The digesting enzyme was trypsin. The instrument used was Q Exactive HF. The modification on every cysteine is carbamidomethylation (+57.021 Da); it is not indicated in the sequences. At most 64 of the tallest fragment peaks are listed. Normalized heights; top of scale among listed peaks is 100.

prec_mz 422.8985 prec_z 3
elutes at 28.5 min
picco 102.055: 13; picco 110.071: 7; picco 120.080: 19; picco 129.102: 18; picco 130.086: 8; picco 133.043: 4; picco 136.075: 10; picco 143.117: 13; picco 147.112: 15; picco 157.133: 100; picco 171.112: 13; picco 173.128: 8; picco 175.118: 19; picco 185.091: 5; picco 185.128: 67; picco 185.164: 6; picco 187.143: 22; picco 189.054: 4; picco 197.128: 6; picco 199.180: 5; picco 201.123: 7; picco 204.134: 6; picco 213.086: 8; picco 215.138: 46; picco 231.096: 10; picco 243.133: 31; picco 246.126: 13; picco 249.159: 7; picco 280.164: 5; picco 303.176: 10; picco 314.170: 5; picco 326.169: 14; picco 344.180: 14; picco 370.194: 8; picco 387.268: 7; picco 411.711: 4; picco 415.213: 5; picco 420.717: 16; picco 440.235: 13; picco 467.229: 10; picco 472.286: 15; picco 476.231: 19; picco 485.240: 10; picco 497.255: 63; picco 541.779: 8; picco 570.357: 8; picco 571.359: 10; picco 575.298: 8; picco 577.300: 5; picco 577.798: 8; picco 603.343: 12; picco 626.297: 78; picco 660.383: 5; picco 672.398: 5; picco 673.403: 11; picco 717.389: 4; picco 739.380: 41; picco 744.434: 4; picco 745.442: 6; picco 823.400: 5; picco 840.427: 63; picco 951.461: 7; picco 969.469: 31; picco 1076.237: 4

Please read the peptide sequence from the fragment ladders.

For precursor m/z 422.8985 and charge 3+: neutral mass 1265.674 Da.

Start at 19.018 (water plus a proton) and follow the y series from the C-terminus:
y1 175.118: +156.100 = R
y2 303.176: +128.058 = Q
y3 440.235: +137.059 = H
y4 497.255: +57.020 = G
y5 626.297: +129.042 = E
y6 739.380: +113.083 = L/I
y7 840.427: +101.047 = T
y8 969.469: +129.042 = E
What remains between the final y ion and the whole peptide (MH+)? 297.21 = a gap (residues unknown)

Combined: [297.21 Da]ETLEGHQR. These steps give only the mass of each gap. Mass does not tell L from I, so L stands for either.

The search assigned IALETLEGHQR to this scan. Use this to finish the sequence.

297.21: IAL, 297.205 by calculation
Its calculated mass is 1265.673 Da, and the precursor gives 1265.674.

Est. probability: 99%
Annotation: 175.118 y1 | 303.176 y2 | 440.235 y3 | 497.255 y4 | 626.297 y5 | 739.380 y6 | 370.194 y6(2+) | 840.427 y7 | 420.717 y7(2+) | 969.469 y8 | 485.240 y8(2+) | 541.779 y9(2+) | 577.300 y10(2+) | 185.128 b2 | 823.400 y7-NH3 | 411.711 y7-H2O(2+) | 951.461 y8-H2O | 476.231 y8-H2O(2+) | 157.133 a2 | 187.143 internal TL-CO | 197.128 internal TL-H2O | 213.086 internal ET-H2O | 215.138 internal TL | 231.096 internal ET | 243.133 internal LE | 314.170 internal ALE | 326.169 internal LET-H2O | 344.180 internal LET | 415.213 internal ALET | 102.055 imm(E) | 110.071 imm(H)